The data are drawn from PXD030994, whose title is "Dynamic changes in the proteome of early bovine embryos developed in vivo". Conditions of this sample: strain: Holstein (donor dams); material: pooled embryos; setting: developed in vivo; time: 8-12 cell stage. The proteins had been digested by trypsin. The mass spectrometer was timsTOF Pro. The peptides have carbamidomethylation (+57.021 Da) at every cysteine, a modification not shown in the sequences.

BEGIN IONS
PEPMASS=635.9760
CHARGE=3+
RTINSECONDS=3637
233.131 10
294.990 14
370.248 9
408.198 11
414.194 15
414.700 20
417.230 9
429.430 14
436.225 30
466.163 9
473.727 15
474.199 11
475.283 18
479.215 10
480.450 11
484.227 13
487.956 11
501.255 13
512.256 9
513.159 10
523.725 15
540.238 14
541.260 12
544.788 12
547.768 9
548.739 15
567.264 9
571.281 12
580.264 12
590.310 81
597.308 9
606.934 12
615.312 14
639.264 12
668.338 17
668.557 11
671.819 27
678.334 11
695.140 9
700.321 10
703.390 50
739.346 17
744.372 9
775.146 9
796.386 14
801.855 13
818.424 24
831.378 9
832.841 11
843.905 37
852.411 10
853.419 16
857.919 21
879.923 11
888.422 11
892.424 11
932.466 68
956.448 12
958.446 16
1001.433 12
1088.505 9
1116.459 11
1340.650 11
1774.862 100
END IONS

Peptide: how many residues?
Residue count: 16.

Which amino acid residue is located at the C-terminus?
Lysine (K)

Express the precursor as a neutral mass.
First m/z − 1.00728, then × 3: 1904.906 Da.

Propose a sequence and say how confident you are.
MALNHPYFNDLDSQIK [confident, 99%]

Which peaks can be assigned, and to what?
414.194 b7^2; 436.225 ALNH internal; 475.283 y4; 479.215 b8-NH3^2; 567.264 b5; 590.310 y5; 703.390 y6; 818.424 y7; 843.905 y14-NH3^2; 852.411 y14^2; 932.466 y8; 956.448 b8-H2O; 1088.505 b9; 1774.862 y15